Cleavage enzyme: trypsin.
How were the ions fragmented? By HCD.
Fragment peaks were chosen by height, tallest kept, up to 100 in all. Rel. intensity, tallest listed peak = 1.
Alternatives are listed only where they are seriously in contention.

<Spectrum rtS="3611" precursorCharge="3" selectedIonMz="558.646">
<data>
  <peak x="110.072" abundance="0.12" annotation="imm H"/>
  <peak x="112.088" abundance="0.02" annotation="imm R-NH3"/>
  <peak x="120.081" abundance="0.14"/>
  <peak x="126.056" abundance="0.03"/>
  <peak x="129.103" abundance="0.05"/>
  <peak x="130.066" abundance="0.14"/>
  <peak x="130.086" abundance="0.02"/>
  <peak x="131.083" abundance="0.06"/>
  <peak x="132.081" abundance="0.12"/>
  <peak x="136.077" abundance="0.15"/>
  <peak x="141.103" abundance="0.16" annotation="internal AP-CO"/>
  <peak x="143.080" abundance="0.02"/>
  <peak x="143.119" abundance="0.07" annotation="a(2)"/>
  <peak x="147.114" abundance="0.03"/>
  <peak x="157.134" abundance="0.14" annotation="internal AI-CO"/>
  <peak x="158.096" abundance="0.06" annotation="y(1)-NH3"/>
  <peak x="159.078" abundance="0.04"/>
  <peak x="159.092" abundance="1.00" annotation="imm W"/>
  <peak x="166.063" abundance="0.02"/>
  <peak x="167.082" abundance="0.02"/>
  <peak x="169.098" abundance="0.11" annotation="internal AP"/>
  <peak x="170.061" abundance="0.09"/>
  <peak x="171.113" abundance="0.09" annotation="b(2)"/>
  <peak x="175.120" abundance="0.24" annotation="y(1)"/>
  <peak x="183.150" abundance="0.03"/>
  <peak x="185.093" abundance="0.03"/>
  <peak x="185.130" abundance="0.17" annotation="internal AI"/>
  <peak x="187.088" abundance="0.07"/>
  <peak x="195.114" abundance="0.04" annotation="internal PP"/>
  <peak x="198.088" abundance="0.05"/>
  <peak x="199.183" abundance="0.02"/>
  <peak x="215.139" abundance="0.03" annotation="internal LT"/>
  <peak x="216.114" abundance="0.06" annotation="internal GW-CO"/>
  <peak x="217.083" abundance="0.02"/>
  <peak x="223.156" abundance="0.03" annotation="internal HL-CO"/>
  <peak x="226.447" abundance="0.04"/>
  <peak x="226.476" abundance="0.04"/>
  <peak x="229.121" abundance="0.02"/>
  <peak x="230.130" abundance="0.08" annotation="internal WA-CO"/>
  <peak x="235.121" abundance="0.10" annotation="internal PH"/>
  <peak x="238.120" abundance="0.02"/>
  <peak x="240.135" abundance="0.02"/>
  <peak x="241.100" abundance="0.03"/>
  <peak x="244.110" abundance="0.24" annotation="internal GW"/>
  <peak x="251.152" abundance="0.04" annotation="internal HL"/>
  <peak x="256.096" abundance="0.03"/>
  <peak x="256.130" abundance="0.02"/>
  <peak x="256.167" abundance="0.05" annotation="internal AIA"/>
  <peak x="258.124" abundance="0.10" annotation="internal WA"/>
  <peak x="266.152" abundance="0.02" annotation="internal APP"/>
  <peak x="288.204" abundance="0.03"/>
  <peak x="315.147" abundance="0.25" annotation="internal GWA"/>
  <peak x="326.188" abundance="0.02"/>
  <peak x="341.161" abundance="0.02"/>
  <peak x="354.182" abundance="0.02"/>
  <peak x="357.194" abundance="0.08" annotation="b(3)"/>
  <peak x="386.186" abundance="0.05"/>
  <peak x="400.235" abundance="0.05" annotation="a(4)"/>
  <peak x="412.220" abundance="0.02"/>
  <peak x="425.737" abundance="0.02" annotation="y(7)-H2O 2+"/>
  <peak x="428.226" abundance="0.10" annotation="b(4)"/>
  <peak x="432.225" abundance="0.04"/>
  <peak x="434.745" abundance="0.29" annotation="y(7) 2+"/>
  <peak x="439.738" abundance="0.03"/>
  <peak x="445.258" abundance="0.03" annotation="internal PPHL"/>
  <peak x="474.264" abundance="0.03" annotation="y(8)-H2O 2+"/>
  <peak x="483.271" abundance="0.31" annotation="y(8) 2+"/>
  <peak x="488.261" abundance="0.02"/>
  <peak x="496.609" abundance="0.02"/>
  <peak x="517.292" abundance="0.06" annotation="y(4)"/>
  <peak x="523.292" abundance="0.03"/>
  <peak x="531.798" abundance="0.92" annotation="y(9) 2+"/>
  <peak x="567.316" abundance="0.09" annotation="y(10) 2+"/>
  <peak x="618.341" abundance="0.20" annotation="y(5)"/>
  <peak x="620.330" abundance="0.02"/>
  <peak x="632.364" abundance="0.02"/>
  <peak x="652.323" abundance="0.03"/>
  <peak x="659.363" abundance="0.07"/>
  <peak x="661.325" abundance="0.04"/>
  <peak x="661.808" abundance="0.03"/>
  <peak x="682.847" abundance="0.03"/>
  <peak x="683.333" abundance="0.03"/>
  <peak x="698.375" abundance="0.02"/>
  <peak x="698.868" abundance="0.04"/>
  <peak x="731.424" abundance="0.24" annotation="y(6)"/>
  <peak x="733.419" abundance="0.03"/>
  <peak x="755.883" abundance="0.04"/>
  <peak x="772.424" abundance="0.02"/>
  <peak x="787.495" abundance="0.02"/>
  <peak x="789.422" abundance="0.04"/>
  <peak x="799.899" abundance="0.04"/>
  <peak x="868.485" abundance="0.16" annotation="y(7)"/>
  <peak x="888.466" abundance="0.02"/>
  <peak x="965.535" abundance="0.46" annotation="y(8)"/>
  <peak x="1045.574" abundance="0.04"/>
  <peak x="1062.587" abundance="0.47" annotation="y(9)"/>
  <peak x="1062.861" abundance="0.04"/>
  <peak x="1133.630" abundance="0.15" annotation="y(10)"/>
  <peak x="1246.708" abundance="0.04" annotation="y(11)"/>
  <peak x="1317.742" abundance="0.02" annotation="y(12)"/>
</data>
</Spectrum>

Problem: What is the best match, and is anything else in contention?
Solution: {"IGWAIAPPHLTWGVR": "99%"}

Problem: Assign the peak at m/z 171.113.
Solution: The ion b(2) accounts for m/z 171.113: the first 2 residues (IG), charge 1+.